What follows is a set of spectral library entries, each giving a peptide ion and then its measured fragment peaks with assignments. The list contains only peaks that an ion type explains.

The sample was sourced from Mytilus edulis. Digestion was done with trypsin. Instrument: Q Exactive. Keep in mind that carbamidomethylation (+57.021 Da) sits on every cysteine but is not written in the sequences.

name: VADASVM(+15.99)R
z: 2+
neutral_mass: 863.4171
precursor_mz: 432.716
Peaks
(765.346, 9) y7, (694.319, 11) y6, (630.320, 31) y6-CH4SO,
(579.289, 8) y5, (515.295, 12) y5-CH4SO, (508.256, 8) y4,
(444.257, 8) y4-CH4SO, (286.139, 7) b3, (175.119, 11) y1,
(171.112, 16) b2, (143.118, 33) a2, (88.040, 17) imm D,
(72.081, 100) imm V, (60.045, 6) imm S
P(correct): 99%

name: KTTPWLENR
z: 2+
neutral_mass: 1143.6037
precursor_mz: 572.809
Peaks
(1016.516, 39) y8, (915.466, 35) y7, (897.449, 5) y7-H2O,
(814.418, 84) y6, (797.393, 5) y6-NH3, (717.366, 16) y5,
(531.286, 13) y4, (449.230, 5) y7-H2O(2+), (418.203, 7) y3,
(407.713, 16) y6(2+), (331.195, 5) b3, (289.161, 16) y2,
(284.139, 10) PW internal, (272.133, 6) y2-NH3, (230.150, 9) b2,
(212.138, 8) b2-H2O, (175.119, 20) y1, (159.091, 6) imm W,
(102.055, 10) imm E, (101.107, 7) a1, (86.097, 23) imm L/I,
(84.081, 100) imm K-NH3, (84.045, 15) imm E-H2O
P(correct): 99%

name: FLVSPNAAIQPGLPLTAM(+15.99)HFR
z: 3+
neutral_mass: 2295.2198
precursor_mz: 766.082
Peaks
(1384.722, 18) y12 iso1, (1383.708, 16) y12, (1255.656, 88) y11,
(1191.663, 100) y11-CH4SO, (988.499, 88) y8, (924.503, 97) y8-CH4SO,
(827.448, 8) y7-CH4SO, (800.425, 16) b8, (778.364, 29) y6,
(729.385, 7) b7, (714.365, 30) y6-CH4SO, (677.317, 8) y5,
(606.279, 7) y4, (595.313, 22) PNAAIQ internal, (494.752, 26) y8(2+),
(467.260, 23) PNAAI internal, (370.170, 14) SPNA internal, (354.176, 44) PNAA internal,
(283.139, 40) PNA internal, (268.165, 8) PGL internal, (261.159, 74) b2,
(233.164, 89) a2, (226.117, 7) QP internal, (215.139, 7) LT internal,
(212.102, 22) PN internal, (187.143, 9) LT-CO internal, (175.118, 16) y1
P(correct): 99%